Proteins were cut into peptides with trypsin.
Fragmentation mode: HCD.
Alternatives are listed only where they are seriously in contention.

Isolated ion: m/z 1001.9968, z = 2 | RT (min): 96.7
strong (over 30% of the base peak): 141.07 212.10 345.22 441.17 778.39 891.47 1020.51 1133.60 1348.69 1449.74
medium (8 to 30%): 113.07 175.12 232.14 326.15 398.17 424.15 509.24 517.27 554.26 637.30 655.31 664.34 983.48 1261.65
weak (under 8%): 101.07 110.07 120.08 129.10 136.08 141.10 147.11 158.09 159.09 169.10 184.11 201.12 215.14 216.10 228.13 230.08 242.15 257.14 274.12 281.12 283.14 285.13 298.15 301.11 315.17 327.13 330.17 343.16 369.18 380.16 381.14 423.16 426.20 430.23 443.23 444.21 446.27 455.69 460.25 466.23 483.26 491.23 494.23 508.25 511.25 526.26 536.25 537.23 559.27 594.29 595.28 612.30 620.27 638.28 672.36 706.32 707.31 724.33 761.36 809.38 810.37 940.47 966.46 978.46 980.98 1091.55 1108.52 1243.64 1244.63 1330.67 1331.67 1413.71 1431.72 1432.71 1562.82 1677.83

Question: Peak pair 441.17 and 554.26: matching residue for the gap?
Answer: A gap of 113.09 fits leucine or isoleucine (L/I), residue mass 113.08.

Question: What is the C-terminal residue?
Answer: That is arginine (R).

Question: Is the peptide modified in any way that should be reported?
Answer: Yes, namely carbamylation on the N-terminus.

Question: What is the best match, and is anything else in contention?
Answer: [Carbamyl]-PANDITSQLEINFGDLGR
Conf.: 0.99

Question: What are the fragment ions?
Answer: Q immonium 101.07; a1 113.07; F immonium 120.08; b1 141.07; y1-NH3 158.09; y1 175.12; a2 184.11; b2 212.10; int IT 215.14; int SQ 216.10; int IN 228.13; int ND 230.08; y2 232.14; int QL 242.15; a3 298.15; int AND 301.11; b3 326.15; int DIT 330.17; int NDI 343.16; y3 345.22; b4-H2O 423.16; b4-NH3 424.15; int ITSQ 430.23; b4 441.17; y4-NH3 443.23; int NDIT 444.21; y4 460.25; y5 517.27; a5 526.26; b5-H2O 536.25; b5-NH3 537.23; b5 554.26; b6-H2O 637.30; b6-NH3 638.28; b6 655.31; y6 664.34; b7-H2O 724.33; y7-NH3 761.36; y7 778.39; y8 891.47; b9-NH3 966.46; b9 983.48; y9 1020.51; y10 1133.60; y11-H2O 1243.64; y11-NH3 1244.63; y11 1261.65; y12-H2O 1330.67; y12-NH3 1331.67; y12 1348.69; y13-H2O 1431.72; y13-NH3 1432.71; y13 1449.74; y14 1562.82; y15 1677.83

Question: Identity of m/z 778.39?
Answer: Peak m/z 778.39 -> y7: the last 7 residues (NFGDLGR), charge 1+.

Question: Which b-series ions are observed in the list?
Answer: b1, b2, b3, b4, b5, b6 and b9.

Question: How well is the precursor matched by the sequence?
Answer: The theoretical value, m/z 1001.9951, yields a relative error of +1.7 ppm.